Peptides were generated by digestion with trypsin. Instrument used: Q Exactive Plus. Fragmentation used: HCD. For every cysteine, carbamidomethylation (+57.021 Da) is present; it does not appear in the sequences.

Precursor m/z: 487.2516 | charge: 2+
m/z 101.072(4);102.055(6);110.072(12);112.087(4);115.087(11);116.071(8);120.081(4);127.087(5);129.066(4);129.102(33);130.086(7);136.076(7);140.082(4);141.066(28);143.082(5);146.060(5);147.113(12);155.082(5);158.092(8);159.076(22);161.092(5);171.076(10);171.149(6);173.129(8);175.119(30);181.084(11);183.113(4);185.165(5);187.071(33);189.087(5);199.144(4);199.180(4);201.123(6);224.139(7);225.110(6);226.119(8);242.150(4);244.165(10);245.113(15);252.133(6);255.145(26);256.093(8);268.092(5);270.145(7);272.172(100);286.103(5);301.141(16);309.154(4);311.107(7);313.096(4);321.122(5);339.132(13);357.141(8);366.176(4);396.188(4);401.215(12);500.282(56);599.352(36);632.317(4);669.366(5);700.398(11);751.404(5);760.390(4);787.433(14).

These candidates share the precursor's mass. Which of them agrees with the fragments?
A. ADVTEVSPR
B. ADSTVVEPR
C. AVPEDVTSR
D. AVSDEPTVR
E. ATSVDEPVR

Answer: B

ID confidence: 99%
Peak assignments: 175.12 is y1 | 272.17 is y2 | 401.22 is y3 | 500.28 is y4 | 599.35 is y5 | 700.40 is y6 | 787.43 is y7 | 187.07 is b2 | 158.09 is y1-NH3 | 255.15 is y2-NH3 | 256.09 is b3-H2O | 357.14 is b4-H2O | 159.08 is a2 | 161.09 is ST-CO internal | 171.08 is ST-H2O internal | 171.15 is VV-CO internal | 173.13 is TV-CO internal | 183.11 is TV-H2O internal | 189.09 is ST internal | 199.14 is VV internal | 201.12 is TV internal | 102.06 is immonium E | 112.09 is immonium R-NH3